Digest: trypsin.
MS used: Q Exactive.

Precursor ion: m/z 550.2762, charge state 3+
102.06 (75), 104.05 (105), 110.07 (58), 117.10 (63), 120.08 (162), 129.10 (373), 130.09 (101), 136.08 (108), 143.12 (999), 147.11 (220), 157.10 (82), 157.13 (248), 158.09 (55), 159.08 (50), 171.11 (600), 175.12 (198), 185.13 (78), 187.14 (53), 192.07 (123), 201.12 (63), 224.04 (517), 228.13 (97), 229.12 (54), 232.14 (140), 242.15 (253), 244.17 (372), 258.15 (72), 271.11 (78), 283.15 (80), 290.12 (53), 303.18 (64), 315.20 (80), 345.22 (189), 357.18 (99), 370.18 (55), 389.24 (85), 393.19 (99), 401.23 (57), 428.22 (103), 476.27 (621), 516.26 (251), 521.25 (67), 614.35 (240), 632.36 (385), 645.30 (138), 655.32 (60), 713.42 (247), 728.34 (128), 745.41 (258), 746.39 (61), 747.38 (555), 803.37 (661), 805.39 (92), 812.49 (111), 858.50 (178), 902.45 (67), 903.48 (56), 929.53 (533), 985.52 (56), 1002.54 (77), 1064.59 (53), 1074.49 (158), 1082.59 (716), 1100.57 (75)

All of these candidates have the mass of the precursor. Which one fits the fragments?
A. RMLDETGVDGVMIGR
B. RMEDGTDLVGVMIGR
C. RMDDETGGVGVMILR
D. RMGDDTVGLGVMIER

The answer is A.

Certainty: 0.99
Interpreted peaks:
ion	m/z
y1	175.12
y2	232.14
y3	345.22
y4	476.27
y6	632.36
y7	747.38
y9	903.48
b3	401.23
b4	516.26
b5	645.30
b7	803.37
b8	902.45
b10	1074.49
y1-NH3	158.09
b6-H2O	728.34
b7-H2O++	393.19
int(TGV)	258.15
Imm-E	102.06
Imm-M	104.05